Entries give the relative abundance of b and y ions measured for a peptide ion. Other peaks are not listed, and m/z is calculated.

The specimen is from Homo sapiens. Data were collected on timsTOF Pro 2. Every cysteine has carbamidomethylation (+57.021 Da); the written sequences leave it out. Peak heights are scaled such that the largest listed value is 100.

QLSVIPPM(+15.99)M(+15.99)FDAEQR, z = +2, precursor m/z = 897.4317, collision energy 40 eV
329.182	86	b3
428.250	99	b4
541.334	78	b5
765.353	100	y6
1253.529	76	y10

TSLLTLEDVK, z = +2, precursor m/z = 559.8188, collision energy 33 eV
246.181	60	y2
603.335	53	y5
704.383	95	y6
817.467	45	y7
930.551	100	y8
1017.583	32	y9

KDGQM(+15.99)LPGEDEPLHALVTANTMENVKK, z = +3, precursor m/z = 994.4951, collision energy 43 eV
275.208	100	y2
689.329	67	b6
778.417	88	y14^2
843.403	28	b8
923.954	35	b17^2
972.445	36	b9
1087.472	44	b10
1135.578	75	y10
1183.062	80	b22^2
1347.730	80	y12
1418.767	17	y13

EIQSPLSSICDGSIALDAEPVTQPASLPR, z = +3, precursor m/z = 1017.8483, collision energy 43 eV
533.306	66	y10^2
543.325	77	y5
640.378	100	y6
668.361	61	b6
755.393	45	b7
768.436	52	y7
842.425	71	b8
968.552	85	y9
1049.018	74	y20^2
1564.833	65	y15

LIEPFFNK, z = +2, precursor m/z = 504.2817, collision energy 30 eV
261.156	42	y2
356.218	45	b3
408.224	45	y3
555.293	35	y4
652.345	100	y5
781.388	29	y6
894.472	15	y7

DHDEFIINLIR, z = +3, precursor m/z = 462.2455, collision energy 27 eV
288.203	89	y2
368.120	76	b3
401.287	44	y3
497.163	100	b4
515.330	51	y4
628.414	81	y5
644.231	48	b5
741.498	55	y6

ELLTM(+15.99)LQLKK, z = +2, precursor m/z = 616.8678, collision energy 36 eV
243.134	23	b2
275.208	58	y2
356.218	45	b3
388.292	30	y3
457.266	17	b4
717.385	37	b6
776.470	44	y6
877.518	100	y7
990.602	42	y8

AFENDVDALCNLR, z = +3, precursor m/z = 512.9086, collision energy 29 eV
219.113	8	b2
281.642	9	y4^2
288.203	5	y2
338.184	8	y5^2
348.155	7	b3
373.703	6	y6^2
402.246	17	y3
431.216	8	y7^2
462.198	4	b4
562.277	100	y4
577.225	36	b5
675.361	40	y5
676.294	5	b6
746.398	29	y6
791.321	8	b7
861.425	28	y7
862.358	5	b8
960.493	4	y8
975.442	4	b9
1075.520	6	y9

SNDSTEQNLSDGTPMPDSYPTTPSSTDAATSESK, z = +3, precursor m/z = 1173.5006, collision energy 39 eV
551.267	68	y5
634.231	56	b6
641.294	89	y13^2
693.341	66	y7
740.344	42	y15^2
762.290	72	b7
808.368	24	y8
865.392	100	y17^2
876.333	64	b8
971.432	66	y19^2
989.417	90	b9
1083.480	49	y11
1085.478	35	y21^2
1180.533	68	y12
1349.545	43	b13
1446.598	52	b14
1577.638	94	b15

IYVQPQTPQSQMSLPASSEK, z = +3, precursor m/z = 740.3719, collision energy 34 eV
277.155	31	b2
363.187	22	y3
366.200	34	y7^2
376.223	16	b3
450.219	26	y4
475.237	41	y9^2
504.282	100	b4
582.782	15	y11^2
601.334	23	b5
618.309	85	y6
695.338	52	y13^2
729.393	28	b6
731.393	67	y7
745.861	31	y14^2
818.425	29	y8
830.441	33	b7
858.417	28	y16^2
922.446	30	y17^2
927.493	2	b8
949.466	32	y9
1053.512	26	y19^2
1055.552	35	b9
1077.525	32	y10
1142.584	20	b10
1164.557	7	y11
1270.643	19	b11
1389.668	17	y13

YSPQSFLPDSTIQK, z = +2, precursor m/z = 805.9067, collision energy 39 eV
251.103	100	b2
489.303	67	y4
576.335	73	y5
691.362	85	y6
710.314	86	b6
788.415	94	y7
823.398	65	b7
901.499	75	y8
1048.567	31	y9
1135.599	69	y10
1360.711	21	y12

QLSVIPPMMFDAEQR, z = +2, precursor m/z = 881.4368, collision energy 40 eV
242.150	50	b2
329.182	50	b3
428.250	53	b4
541.334	100	b5
638.387	44	b6
735.440	21	b7
765.353	39	y6
896.393	36	y7
1124.486	27	y9
1221.539	55	y10

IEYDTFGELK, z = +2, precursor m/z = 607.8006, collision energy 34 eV
243.134	44	b2
260.197	22	y2
389.239	15	y3
406.197	16	b3
446.261	12	y4
593.329	11	y5
622.272	17	b5
694.377	12	y6
809.404	68	y7
826.362	15	b7
972.467	100	y8
1101.510	19	y9

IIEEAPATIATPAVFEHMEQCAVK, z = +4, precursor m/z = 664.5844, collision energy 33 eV
227.175	53	b2
317.218	65	y3
501.728	91	y8^2
556.298	64	b5
724.388	57	b7
734.350	45	y6
773.363	100	y13^2
823.887	84	y14^2
825.435	99	b8
859.405	71	y15^2
1001.990	69	y18^2
1002.450	27	y8
1009.556	46	b10